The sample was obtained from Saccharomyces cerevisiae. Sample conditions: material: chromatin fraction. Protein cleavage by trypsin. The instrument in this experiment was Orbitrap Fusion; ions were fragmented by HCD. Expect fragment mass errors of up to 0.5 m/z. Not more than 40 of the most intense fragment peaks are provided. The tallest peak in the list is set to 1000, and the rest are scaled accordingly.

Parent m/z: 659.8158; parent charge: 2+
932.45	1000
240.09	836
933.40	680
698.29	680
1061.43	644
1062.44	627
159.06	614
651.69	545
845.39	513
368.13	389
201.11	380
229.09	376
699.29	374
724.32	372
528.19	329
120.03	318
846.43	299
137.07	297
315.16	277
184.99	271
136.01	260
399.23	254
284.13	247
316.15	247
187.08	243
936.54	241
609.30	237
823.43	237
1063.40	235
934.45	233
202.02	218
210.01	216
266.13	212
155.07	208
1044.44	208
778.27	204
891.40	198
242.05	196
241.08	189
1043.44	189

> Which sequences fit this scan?
ASVESFGLEDEK[+8.0142] (99%)

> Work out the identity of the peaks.
155.07 [y1], 284.13 [y2], 399.23 [y3], 528.19 [y4], 698.29 [y6], 845.39 [y7], 932.45 [y8], 1061.43 [y9], 159.06 [b2], 137.07 [y1-H2O], 266.13 [y2-H2O], 1043.44 [y9-H2O], 1044.44 [y9-NH3], 240.09 [b3-H2O], 120.03 [F immonium], 699.29 [y6 M+1], 846.43 [y7 M+1], 933.40 [y8 M+1]

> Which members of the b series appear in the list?
b2.

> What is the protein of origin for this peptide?
Bud emergence protein 1 (BEM1, P29366), residues 286 to 297.

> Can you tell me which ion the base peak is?
That peak, m/z 932.45, is y8: the last 8 residues (SFGLEDEK), charge 1+.